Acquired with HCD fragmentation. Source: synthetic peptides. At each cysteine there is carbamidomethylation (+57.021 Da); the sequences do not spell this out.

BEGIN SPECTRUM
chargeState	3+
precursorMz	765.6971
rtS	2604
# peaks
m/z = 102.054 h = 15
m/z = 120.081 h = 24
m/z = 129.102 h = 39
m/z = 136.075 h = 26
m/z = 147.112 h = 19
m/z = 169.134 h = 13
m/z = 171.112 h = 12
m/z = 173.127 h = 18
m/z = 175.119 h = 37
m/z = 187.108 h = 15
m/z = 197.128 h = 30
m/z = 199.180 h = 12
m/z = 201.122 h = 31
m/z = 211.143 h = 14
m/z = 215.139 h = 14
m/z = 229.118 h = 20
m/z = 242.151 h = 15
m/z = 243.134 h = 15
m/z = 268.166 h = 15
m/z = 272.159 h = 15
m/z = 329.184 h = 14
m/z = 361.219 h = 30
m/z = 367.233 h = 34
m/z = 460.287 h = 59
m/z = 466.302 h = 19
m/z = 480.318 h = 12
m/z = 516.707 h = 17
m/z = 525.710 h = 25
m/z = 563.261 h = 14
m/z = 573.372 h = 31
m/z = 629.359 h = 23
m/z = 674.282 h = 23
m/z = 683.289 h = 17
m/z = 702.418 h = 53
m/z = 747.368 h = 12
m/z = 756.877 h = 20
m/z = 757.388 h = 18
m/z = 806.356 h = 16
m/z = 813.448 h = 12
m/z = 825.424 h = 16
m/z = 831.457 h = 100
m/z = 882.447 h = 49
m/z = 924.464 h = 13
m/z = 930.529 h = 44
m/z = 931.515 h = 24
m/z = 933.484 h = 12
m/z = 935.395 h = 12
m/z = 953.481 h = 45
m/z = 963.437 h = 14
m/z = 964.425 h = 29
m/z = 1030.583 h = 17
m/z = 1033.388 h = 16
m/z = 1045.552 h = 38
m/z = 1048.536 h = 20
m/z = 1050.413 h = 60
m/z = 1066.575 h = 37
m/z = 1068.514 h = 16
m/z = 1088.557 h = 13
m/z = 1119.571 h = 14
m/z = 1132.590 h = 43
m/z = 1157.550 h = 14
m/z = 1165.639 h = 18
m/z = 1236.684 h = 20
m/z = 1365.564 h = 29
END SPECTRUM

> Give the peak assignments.
y1 (175.12); y3 (361.22); y4 (460.29); y5 (573.37); y6 (702.42); y7 (831.46); y8 (930.53); y9 (1045.55); y10 (1132.59); b4 (563.26); b6 (806.36); b7 (935.40); b8 (1050.41); b8²⁺ (525.71); b11 (1365.56); b11²⁺ (683.29); y7-H2O (813.45); b5-H2O (674.28); b8-NH3 (1033.39); b8-H2O²⁺ (516.71); LS-CO internal (173.13); VS internal (187.11); LS internal (201.12); EI-CO internal (215.14); DL internal (229.12); EI internal (243.13); immonium E (102.05); immonium Y (136.08)

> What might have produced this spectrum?
* QRYDENEDLSDVEEIVSVR [0.99]

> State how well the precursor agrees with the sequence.
m/z calculated: 765.6960. Resulting error: +1.4 ppm.

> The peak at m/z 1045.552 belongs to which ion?
It is y9 at m/z 1045.552: the last 9 residues (DVEEIVSVR), charge 1+.